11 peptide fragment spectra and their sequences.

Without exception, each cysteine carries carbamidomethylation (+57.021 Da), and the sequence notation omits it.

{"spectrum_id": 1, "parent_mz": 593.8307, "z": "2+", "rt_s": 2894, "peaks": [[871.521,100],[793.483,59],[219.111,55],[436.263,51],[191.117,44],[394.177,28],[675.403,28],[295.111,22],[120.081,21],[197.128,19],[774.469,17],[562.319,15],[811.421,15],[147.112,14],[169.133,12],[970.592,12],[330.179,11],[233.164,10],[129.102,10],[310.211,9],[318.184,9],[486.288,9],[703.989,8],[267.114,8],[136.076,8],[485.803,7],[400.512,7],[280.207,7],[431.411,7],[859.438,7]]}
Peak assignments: 120.08: imm(F), 129.10: y1-H2O, 147.11: y1, 267.11: a2, 295.11: b2, 330.18: b3-CH4SO, 394.18: b3, 486.29: y4, 793.48: y7
Likeliest peptide: M[Oxidation]FVPPLPIEK - probable
Error: +0.1 ppm

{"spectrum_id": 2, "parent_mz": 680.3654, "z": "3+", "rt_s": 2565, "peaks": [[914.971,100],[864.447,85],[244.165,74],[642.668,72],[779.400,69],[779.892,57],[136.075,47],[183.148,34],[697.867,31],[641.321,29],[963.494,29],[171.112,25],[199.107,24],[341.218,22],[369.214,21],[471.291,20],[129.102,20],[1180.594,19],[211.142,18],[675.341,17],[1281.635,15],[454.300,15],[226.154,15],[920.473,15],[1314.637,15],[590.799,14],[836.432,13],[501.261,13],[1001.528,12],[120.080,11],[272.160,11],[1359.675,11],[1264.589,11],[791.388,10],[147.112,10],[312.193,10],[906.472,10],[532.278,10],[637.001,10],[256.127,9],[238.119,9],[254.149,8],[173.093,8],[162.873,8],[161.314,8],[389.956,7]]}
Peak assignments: 129.10: y1-H2O, 136.08: imm(Y), 147.11: y1, 171.11: internal-GL, 183.15: a2, 199.11: internal-PT, 211.14: b2, 226.15: y2-H2O, 238.12: internal-PTG-H2O, 244.17: y2, 254.15: internal-TGL-H2O, 256.13: internal-PTG, 272.16: internal-TGL, 312.19: b3, 341.22: a4, 369.21: b4, 471.29: y4, 532.28: internal-PTGLY, 590.80: y10^2, 641.32: y11^2, 642.67: y17^3, 697.87: y12^2, 779.40: y13^2, 864.45: y15^2, 906.47: y16-NH3^2, 914.97: y16^2, 963.49: y17^2, 1180.59: y10, 1281.64: y11
Likeliest peptide: LPTGLYITPERPDDLNPK - secure
Error: +0.4 ppm

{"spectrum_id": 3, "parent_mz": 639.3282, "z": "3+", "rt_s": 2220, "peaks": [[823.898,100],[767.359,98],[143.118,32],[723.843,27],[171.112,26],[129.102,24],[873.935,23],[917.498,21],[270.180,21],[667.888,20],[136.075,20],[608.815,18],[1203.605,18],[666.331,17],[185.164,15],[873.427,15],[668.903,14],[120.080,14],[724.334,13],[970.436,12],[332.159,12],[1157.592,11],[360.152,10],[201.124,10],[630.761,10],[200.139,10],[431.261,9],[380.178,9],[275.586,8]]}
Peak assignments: 143.12: a2, 171.11: b2, 201.12: internal-LS, 270.18: b3, 608.82: y11^2, 666.33: y12^2, 723.84: y13^2, 767.36: y14^2, 823.90: y15^2, 873.43: y16^2, 873.94: y16^2 M+1
Likeliest peptide: GLVLSDDVGSREDTPLSR - probable
Error: -1.0 ppm

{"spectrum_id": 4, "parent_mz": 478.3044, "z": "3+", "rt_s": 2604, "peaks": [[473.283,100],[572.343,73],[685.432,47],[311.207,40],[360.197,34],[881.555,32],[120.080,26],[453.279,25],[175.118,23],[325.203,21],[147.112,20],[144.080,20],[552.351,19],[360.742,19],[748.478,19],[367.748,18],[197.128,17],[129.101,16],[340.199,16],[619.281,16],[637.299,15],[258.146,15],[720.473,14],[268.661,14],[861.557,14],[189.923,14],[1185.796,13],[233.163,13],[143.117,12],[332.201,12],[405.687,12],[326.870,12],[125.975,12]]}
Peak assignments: 175.12: y1, 197.13: b2, 325.20: b6^2, 340.20: internal-PNK, 360.20: y3, 453.28: internal-PNKI, 473.28: y4, 552.35: b5, 572.34: y5, 685.43: y6, 720.47: a7, 748.48: b7, 861.56: b8, 881.56: y8
Likeliest peptide: VPNKIPVLVLANR - secure
Error: -0.8 ppm

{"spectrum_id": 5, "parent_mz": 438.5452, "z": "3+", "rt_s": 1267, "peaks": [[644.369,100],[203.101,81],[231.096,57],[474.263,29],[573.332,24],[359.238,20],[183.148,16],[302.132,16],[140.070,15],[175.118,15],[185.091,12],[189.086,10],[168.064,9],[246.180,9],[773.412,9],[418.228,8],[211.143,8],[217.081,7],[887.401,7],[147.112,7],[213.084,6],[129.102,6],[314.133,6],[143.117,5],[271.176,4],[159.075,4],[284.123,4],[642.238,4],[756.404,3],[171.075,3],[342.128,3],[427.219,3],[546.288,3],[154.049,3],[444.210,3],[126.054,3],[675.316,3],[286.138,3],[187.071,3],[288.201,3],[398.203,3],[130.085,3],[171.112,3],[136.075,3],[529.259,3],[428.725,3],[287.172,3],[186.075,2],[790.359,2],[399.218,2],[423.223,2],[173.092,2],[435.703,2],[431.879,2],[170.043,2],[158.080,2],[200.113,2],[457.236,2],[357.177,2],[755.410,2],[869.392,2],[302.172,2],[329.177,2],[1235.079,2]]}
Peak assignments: 129.10: y1-H2O, 130.09: y1-NH3, 147.11: y1, 189.09: a2, 217.08: b2, 246.18: y2, 286.14: a3, 314.13: b3, 418.23: y4, 427.22: b4, 435.70: y8-NH3^2, 444.21: y8^2, 529.26: y5-NH3, 546.29: y5, 790.36: y7, 869.39: y8-H2O, 887.40: y8
Likeliest peptide: SEPIPDEQGDVK - probable
Error: -0.7 ppm

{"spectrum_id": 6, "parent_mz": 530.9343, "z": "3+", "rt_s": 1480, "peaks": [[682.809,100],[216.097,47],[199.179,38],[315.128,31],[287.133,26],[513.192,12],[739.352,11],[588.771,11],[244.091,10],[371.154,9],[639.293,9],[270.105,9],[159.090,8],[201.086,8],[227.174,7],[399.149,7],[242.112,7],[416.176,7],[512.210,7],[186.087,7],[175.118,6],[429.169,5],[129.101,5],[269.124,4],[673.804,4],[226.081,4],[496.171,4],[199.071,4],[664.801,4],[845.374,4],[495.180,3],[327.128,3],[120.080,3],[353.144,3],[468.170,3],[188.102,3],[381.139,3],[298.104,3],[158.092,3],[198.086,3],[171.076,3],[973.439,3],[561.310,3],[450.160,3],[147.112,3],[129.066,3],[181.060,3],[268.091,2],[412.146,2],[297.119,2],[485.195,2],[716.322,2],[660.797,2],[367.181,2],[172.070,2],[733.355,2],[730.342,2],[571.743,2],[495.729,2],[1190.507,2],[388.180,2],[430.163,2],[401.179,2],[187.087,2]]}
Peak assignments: 158.09: y1-NH3, 159.09: imm(W), 175.12: y1, 199.18: a2, 227.17: b2, 297.12: internal-QEG-H2O, 315.13: internal-QEG, 367.18: y6^2, 495.73: y8^2, 561.31: y4, 588.77: y9^2, 639.29: y10^2, 673.80: y11-H2O^2, 682.81: y11^2, 716.32: y6-NH3, 730.34: y12-H2O^2, 733.36: y6, 739.35: y12^2, 845.37: y7-NH3, 973.44: y8-NH3
Likeliest peptide: LISTWQEGDETRR - secure
Error: +0.8 ppm

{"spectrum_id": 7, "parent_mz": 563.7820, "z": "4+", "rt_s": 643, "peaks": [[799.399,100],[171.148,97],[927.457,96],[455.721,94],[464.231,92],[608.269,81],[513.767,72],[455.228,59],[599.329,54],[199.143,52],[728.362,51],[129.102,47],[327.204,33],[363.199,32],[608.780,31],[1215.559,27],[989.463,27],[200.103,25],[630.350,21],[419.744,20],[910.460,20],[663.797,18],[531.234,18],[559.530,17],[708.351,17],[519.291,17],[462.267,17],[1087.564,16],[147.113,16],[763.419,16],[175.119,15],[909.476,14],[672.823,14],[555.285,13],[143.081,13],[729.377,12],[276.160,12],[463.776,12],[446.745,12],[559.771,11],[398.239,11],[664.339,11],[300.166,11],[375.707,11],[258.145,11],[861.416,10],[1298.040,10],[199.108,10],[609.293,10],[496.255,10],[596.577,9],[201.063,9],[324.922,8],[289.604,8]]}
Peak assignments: 129.10: y1-H2O, 147.11: y1, 258.15: b2, 276.16: y2, 375.71: b8-NH3^2, 419.74: b9^2, 446.75: b10-NH3^2, 519.29: b11^2, 559.53: precursor-NH3^4, 608.27: y10^2, 630.35: y5, 663.80: y11-NH3^2, 989.46: y19-NH3^2, 1215.56: y10
Likeliest peptide: KEAKPAAAAAQPEDDEPKEEK - probable
Error: +0.9 ppm

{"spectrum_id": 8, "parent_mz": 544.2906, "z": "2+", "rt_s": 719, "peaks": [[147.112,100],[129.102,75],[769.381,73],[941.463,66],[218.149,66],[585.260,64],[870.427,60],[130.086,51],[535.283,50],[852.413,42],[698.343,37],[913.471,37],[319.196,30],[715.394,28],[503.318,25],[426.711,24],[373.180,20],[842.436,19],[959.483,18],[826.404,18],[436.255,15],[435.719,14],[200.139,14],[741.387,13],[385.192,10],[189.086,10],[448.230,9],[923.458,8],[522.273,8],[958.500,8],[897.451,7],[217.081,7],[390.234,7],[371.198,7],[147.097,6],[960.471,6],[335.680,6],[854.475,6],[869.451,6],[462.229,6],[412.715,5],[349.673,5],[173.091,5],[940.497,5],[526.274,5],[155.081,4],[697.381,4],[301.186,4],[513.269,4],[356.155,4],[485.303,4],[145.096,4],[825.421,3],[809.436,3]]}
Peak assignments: 129.10: y1-H2O, 130.09: y1-NH3, 145.10: internal-AT-CO, 147.11: y1, 155.08: internal-AT-H2O, 173.09: internal-AT, 189.09: a2, 200.14: y2-H2O, 217.08: b2, 218.15: y2, 301.19: y3-H2O, 319.20: y3, 349.67: b6^2, 356.16: b3-NH3, 373.18: b3, 385.19: b7^2, 390.23: y4, 426.71: b8-H2O^2, 435.72: b8^2, 436.26: y8^2, 462.23: b9-H2O^2, 485.30: y5-H2O, 503.32: y5, 535.28: precursor-H2O^2, 585.26: b5, 697.38: y7-H2O, 698.34: b6, 715.39: y7, 741.39: a7, 769.38: b7, 842.44: a8, 852.41: b8-H2O, 854.48: y8-NH3, 870.43: b8, 913.47: a9, 923.46: b9-H2O, 941.46: b9
Likeliest peptide: SERPDLATAK - secure
Error: -0.3 ppm

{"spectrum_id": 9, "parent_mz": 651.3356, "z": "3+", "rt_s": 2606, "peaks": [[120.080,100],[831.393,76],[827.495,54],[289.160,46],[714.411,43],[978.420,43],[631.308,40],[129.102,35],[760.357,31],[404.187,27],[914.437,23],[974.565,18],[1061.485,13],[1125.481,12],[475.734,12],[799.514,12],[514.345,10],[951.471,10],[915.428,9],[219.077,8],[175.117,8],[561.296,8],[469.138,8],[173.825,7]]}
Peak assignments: 120.08: imm(F), 175.12: y1, 219.08: internal-M[Oxidation]A, 289.16: y2, 404.19: y3, 561.30: b10^2, 631.31: y5, 714.41: b7, 760.36: y6, 827.50: b8, 831.39: y7, 974.57: b9, 978.42: y8, 1125.48: y9
Likeliest peptide: KITSGLNLFM[Oxidation]AENIDNR - secure
Error: +0.8 ppm

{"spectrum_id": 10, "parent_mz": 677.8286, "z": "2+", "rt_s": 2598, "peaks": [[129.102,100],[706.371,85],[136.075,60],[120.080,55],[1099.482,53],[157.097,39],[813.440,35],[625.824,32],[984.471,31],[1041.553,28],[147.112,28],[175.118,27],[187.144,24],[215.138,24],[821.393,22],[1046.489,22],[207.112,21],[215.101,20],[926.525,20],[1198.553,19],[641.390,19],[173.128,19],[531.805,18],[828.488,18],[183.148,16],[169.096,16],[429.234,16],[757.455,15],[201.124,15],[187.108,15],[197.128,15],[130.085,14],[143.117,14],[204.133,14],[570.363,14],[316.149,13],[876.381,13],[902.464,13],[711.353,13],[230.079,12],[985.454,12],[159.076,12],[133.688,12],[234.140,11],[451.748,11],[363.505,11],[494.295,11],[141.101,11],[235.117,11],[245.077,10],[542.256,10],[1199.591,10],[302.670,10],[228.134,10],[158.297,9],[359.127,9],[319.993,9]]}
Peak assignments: 120.08: imm(F), 129.10: a2, 130.09: y1-NH3, 136.08: imm(Y), 147.11: y1, 157.10: b2, 173.13: internal-SI-CO, 187.11: internal-VD-CO, 201.12: internal-SI, 215.10: internal-VD, 494.30: y4, 706.37: y6, 821.39: y7, 984.47: y8, 1099.48: y9, 1198.55: y10
Likeliest peptide: GVVDYDPDFSIK - secure
Error: -1.9 ppm

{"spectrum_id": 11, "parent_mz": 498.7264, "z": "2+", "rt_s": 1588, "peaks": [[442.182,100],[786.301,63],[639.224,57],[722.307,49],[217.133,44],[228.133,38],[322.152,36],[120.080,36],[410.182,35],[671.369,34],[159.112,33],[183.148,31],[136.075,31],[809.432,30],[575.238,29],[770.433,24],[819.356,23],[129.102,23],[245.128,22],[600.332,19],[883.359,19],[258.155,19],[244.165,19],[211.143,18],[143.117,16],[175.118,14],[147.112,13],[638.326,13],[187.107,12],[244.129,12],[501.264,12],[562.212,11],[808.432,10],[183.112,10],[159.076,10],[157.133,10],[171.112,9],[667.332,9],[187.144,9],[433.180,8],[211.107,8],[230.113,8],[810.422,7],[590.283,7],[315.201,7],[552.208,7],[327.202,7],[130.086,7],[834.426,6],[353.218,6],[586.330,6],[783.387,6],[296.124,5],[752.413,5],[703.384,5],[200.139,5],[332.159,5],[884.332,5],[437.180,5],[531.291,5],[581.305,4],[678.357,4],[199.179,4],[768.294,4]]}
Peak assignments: 120.08: imm(F), 175.12: y1, 183.15: a2, 211.14: b2, 258.16: y2-CH4SO, 322.15: y2, 332.16: internal-PFS, 410.18: y7-CH4SO^2, 433.18: y7-H2O^2, 437.18: y3, 442.18: y7^2, 552.21: y4, 562.21: internal-PFSDD, 575.24: y5-CH4SO, 722.31: y6-CH4SO, 768.29: y6-H2O, 786.30: y6, 819.36: y7-CH4SO, 883.36: y7
Likeliest peptide: LPFSDDM[Oxidation]R - secure
Error: +0.0 ppm

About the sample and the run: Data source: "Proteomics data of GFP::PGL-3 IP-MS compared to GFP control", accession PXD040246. This one is from Caenorhabditis elegans. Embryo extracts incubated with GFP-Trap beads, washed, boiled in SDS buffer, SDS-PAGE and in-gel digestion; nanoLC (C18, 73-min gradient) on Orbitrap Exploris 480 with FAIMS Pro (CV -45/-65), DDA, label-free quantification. Proteolysis: trypsin. These are HCD spectra acquired on Orbitrap Exploris 480.